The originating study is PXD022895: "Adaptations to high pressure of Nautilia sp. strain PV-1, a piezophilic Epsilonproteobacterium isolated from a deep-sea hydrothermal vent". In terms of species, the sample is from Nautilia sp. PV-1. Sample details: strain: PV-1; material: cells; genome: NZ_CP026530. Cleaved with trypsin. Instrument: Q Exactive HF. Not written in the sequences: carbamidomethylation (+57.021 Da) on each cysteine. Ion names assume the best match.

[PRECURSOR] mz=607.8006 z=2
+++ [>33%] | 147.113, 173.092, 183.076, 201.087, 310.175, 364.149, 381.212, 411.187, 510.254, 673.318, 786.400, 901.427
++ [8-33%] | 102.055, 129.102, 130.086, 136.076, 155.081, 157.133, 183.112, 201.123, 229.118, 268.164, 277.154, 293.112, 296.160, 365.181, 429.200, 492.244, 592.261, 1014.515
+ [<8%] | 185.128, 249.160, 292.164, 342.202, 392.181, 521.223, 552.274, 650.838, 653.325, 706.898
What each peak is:
a1	102.055
y1-H2O	129.102
y1-NH3	130.086
imm(Y)	136.076
y1	147.113
internal AL-CO	157.133
a2	173.092
b2-H2O	183.076
internal AL	185.128
b2	201.087
internal LD-CO	201.123
internal LD	229.118
internal LY-CO	249.160
internal LY	277.154
y2-H2O	292.164
internal YE	293.112
b3-H2O	296.160
y2	310.175
internal LDL	342.202
internal YEA	364.149
y3	381.212
internal DLY	392.181
b4-H2O	411.187
b4	429.200
y4-H2O	492.244
y4	510.254
internal DLYE	521.223
y5	673.318
y6	786.400
y7	901.427
y8	1014.515
Possible sequences:
1. EALDLYEAYK (firm)
Monoisotopic mass: 1213.5867 Da | Error: -0.0 ppm | Explained intensity: 89% | Bonds covered: 8 of 9 | Source protein: DUF505 domain-containing protein (NAMH_1115, B9LA53) | Measured neutral mass: 1213.587 Da | Specificity: one end was not made by the enzyme